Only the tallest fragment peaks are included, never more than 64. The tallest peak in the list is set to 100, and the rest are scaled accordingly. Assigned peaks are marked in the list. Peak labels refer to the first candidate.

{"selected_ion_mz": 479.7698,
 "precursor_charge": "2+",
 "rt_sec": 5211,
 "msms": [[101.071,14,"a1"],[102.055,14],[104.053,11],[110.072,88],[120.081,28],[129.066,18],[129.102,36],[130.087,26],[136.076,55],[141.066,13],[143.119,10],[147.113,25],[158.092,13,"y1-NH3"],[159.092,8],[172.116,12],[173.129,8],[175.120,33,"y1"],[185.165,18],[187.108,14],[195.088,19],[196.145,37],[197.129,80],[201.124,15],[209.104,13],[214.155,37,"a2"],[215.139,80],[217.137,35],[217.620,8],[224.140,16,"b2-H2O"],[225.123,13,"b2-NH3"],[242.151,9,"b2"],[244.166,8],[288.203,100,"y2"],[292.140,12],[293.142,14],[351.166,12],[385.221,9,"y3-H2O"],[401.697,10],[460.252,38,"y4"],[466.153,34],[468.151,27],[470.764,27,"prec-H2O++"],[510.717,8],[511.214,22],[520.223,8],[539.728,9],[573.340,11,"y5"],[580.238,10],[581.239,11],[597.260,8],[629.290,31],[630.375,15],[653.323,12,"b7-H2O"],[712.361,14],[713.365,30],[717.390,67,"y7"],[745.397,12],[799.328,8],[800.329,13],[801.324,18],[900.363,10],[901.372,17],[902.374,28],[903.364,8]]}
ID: QLSGLGDLR - high
PTMs: none | Theoretical neutral mass: 957.5243 Da | Error: +0.7 ppm | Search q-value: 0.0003 | Protein: Protein FAM81A (FAM81A, Q8TBF8) | Position in protein: 125-133 | Taxon: Homo sapiens | Neutral mass: 957.525 Da | Residues whose order the peaks leave open: Q1-L2, S3-G4, G6-D7

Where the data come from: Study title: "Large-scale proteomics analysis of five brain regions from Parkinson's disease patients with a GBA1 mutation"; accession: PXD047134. Sampled organism(s): Homo sapiens. The proteins underwent trypsin digestion. MS instrument: Q Exactive HF | fragmentation: HCD.